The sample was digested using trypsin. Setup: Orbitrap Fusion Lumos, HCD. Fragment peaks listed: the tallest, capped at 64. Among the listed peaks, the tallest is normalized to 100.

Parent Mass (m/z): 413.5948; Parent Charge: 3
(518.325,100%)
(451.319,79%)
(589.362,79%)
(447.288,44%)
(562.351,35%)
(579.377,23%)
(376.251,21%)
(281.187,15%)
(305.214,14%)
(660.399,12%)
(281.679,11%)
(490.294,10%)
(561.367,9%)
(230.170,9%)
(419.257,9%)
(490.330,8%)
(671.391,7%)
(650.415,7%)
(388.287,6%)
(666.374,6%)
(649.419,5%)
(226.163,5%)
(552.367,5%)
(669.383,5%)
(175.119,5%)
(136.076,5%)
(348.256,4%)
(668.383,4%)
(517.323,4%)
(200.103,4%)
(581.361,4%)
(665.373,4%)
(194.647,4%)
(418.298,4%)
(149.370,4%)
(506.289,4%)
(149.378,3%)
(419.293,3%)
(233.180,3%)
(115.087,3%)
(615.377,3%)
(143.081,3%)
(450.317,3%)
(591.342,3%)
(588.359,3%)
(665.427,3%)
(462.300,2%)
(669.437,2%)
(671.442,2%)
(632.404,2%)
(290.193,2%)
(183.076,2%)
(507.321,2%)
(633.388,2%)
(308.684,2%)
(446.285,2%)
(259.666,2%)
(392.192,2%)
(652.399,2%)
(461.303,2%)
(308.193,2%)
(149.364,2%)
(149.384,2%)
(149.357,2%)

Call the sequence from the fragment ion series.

The precursor ion (m/z 413.5948, charge 3+) has a neutral mass of 1237.763 Da.

The y ions, taken from the C-terminus, build up from water plus a proton (19.018):
y1 451.319: +432.301 = K(+304.21)
y2 579.377: +128.058 = Q
y3 650.415: +71.038 = A
Mass difference, last y ion to MH+: 588.35 = perhaps Q + R, after taking off the terminal +304.21 (order unknown)

For the b series, read from the N-terminus and start from a proton (1.007):
b1 376.251: +375.244 = A with the terminal +304.21
b2 447.288: +71.037 = A
b3 518.325: +71.037 = A
b4 589.362: +71.037 = A
b5 660.399: +71.037 = A
Final b -> MH+ less water: 560.36 = perhaps K(+304.21) + Q (order unknown)

The peptide (tmtpro)-AAAAAQK(tmtpro) is the match, with a theoretical mass of 1237.764 Da.

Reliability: 99%
Interpreted peaks: int(AA-28) (115.087), int(AA) (143.081), int(AQ) (200.103), y1(2+) (226.163), y2-17(2+) (281.679), y2(2+) (290.193), cleaved tag (305.214), a1 (348.256), b1 (376.251), a2 (419.293), b2 (447.288), y1 (451.319), a3 (490.330), b3 (518.325), y2-18 (561.367), y2-17 (562.351), y2 (579.377), b4 (589.362), y3-18 (632.404), y3-17 (633.388), y3 (650.415), b5 (660.399)